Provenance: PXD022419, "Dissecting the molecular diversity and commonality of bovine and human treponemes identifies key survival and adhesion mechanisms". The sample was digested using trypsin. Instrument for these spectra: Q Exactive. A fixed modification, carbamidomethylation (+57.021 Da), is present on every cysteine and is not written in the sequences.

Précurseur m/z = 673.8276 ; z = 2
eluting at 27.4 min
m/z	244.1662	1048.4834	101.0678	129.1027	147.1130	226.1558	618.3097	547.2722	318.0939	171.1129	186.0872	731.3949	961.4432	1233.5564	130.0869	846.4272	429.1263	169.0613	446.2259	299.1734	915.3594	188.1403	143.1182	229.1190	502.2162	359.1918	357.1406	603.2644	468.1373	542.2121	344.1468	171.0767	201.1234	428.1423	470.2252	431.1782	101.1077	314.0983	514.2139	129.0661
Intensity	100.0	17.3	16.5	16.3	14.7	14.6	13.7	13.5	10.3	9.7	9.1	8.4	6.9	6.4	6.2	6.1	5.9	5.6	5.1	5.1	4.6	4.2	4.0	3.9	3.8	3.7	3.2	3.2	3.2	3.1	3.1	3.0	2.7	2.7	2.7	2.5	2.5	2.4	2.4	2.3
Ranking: {"IGQSDDLATSDPK": "high, 99%"}
Precursor error: +3.3 ppm
Share of listed intensity explained: 81%
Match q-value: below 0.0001
Order not shown by the fragments: none
Fragment ions: K immonium 101.1077 | y1-H2O 129.1027 | y1-NH3 130.0869 | a2 143.1182 | y1 147.1130 | b2 171.1129 | GQ internal 186.0872 | DL-CO internal 201.1234 | y2-H2O 226.1558 | DL internal 229.1190 | y2 244.1662 | b3 299.1734 | SDD internal 318.0939 | DDL internal 344.1468 | y3 359.1918 | SDDL internal 431.1782 | y4 446.2259 | y5 547.2722 | y6 618.3097 | y7 731.3949 | y8 846.4272 | y9 961.4432 | y10 1048.4834 | y12 1233.5564